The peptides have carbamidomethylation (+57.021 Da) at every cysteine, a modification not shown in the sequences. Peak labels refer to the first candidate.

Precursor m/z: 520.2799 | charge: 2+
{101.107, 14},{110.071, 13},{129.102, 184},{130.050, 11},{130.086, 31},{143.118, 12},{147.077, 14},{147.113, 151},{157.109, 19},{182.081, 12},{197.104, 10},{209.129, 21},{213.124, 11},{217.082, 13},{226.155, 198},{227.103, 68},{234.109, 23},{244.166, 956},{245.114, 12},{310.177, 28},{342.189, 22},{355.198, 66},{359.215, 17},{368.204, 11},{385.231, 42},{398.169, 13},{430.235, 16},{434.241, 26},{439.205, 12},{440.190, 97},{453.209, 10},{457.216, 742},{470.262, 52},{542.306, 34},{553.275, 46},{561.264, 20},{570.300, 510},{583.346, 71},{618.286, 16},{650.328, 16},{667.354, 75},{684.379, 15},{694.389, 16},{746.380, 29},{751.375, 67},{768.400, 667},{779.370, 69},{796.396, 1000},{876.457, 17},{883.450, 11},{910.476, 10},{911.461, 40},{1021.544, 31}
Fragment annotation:
101.107: K immonium
129.102: y1-H2O+
130.086: y1-NH3+
147.113: y1+
197.104: b2-NH3+
226.155: y2-H2O+
227.103: int PE
244.166: y2+
342.189: b3+
355.198: y3-H2O+
439.205: b4-H2O+
440.190: b4-NH3+
457.216: b4+
470.262: y4+
542.306: a5+
553.275: b5-NH3+
570.300: b5+
583.346: y5+
650.328: b6-NH3+
667.354: b6+
768.400: a7+
779.370: b7-NH3+
796.396: b7+
883.450: y8+
Top candidate: RGQDLPEPK
Estimated probability: 99%
Modifications: none | Calculated mass: 1038.5458 Da | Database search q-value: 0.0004 | From protein: GB1/RHD3-type G domain-containing protein (atln-1, Q9BMU4) | Residues: 348-356 | Observed mass: 1038.545 Da | Residues the ladder does not order: G2-Q3

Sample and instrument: The sample material stems from Caenorhabditis elegans. Proteins were subjected to digestion with chymotrypsin.